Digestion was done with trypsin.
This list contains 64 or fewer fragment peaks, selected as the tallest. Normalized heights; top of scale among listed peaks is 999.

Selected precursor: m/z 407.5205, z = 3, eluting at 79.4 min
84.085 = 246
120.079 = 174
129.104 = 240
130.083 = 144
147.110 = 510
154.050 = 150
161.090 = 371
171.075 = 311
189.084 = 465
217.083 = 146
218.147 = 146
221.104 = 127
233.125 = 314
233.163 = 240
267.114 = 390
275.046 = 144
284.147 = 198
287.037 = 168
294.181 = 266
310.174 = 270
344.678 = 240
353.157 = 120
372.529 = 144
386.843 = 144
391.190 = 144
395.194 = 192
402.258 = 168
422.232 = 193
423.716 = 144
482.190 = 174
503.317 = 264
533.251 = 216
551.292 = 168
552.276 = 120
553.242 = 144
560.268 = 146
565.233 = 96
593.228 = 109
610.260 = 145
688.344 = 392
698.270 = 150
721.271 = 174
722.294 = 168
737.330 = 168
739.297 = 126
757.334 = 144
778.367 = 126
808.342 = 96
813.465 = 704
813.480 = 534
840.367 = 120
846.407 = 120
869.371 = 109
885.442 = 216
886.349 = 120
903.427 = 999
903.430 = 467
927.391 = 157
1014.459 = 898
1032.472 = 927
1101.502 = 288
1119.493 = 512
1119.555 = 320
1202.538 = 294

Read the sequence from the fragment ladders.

The 3+ precursor at m/z 407.5205 corresponds to a neutral mass of 1219.540 Da.

y series, C-terminal residue first, counted from water plus a proton (19.018):
y1 147.110: +128.092 = K
y2 294.181: +147.071 = F
y 422.232: +128.051 = possibly Q, or A + G (order not shown)
y 551.292: +129.060 = E
y 688.344: +137.052 = H
y 846.407: +158.063 = possibly A + S, or G + T (order not shown)
y 903.430: +57.023 = G
y 1032.472: +129.042 = E
y 1119.493: +87.021 = S
Intact peptide (MH+) less the final y ion: 101.05 = T

b ions: N-terminus first, starting mass one proton (1.007):
b2 189.084: +188.077 = possibly G + M, or S + T (order not shown)
b 927.391: +738.307 = a gap (residues unknown)
Subtract the last b ion from the whole peptide (MH+, less water): 275.15 = possibly F + K, or F + Q, or K + M(+15.99) (order not shown)

Result: TSEG{158.063}HE{128.051}FK, incomplete where a mass is shown.

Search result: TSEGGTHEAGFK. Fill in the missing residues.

Gap 158.063 -> GT (158.069)
Gap 128.051 -> AG (128.059)
The peptide's calculated mass is 1219.547 Da.

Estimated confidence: 99%
Peak annotations: y1 +K at 147.11, y2 +F at 294.18, y4 +AG at 422.23, y5 +E at 551.29, y6 +H at 688.34, y6 2+ at 344.68, y7 2+ +T at 395.19, y8 +G at 846.41, y8 2+ at 423.72, y9 +G at 903.43, y10 +E at 1032.47, y11 +S at 1119.49, b2 +TS at 189.08, b10 at 927.39, y10-H2O at 1014.46, y11-H2O at 1101.50, b2-H2O at 171.08, a2 at 161.09, internal-SE at 217.08, internal-GGTH at 353.16, F immonium at 120.08